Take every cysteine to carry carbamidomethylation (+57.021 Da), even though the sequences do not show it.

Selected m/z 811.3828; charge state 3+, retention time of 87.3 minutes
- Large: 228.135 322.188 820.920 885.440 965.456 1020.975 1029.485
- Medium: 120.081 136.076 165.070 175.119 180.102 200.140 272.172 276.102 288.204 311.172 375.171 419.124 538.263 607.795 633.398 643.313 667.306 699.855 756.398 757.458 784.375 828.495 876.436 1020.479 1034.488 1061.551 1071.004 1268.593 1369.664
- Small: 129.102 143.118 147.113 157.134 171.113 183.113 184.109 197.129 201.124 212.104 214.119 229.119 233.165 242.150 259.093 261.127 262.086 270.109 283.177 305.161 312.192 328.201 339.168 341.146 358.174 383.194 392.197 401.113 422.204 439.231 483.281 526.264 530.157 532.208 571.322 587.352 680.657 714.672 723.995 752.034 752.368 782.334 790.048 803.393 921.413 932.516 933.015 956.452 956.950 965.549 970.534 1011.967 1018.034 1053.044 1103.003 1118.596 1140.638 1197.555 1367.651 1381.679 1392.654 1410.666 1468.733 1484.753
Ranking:
1. GGLM[Oxidation]QCEELIAYLRDESEFR, 0.99
Mods: oxidation on M4; Molecular formula: C103H162N28O36S2; Precursor mass error: +4.8 ppm; Bond coverage: 15 of 19; Protein: Integrin alpha-V (ITGAV, P06756); Protein positions: 560-579; Organism: Homo sapiens; Neutral mass: 2431.127 Da; Residues the ladder does not order: G1-L3, L13-R14, S17-E18
Annotation:
mz,ion
175.119,y1
322.188,y2
538.263,y4
667.306,y5
782.334,y6
526.264,y8 2+
607.795,y9 2+
643.313,y10 2+
699.855,y11 2+
756.398,y12 2+
820.920,y13 2+
885.440,y14 2+
965.456,y15 2+
1029.485,y16 2+
1103.003,y17 2+
228.135,b3
375.171,b4
305.161,y2-NH3
921.413,y7-NH3
1034.488,y8-NH3
1197.555,y9-NH3
1268.593,y10-NH3
1381.679,y11-NH3
876.436,y14-H2O 2+
956.452,y15-H2O 2+
956.950,y15-NH3 2+
1020.479,y16-H2O 2+
1020.975,y16-NH3 2+
1071.004,y17-CH4SO 2+
311.172,b4-CH4SO
439.231,b5-CH4SO
200.140,a3
790.048,parent-CH4SO 3+
143.118,int GL-CO
171.113,int GL
259.093,int EE
261.127,int LM[Oxidation]
276.102,int M[Oxidation]Q
401.113,int CEE-H2O
419.124,int CEE
532.208,int CEEL
120.081,imm. F
136.076,imm. Y

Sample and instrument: The sample originates from Homo sapiens. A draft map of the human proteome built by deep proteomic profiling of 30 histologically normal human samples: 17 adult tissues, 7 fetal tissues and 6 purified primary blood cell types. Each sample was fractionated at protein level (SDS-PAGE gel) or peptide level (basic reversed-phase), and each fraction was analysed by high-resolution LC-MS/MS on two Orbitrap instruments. Experimental condition: clinical group: histologically normal; time: fetal; material: heart; extract: basic reversed-phase peptide fractionation; method: basic reversed-phase fractionation, LTQ Orbitrap Elite; fraction: 05. Protease: trypsin. The data were collected using HCD fragmentation.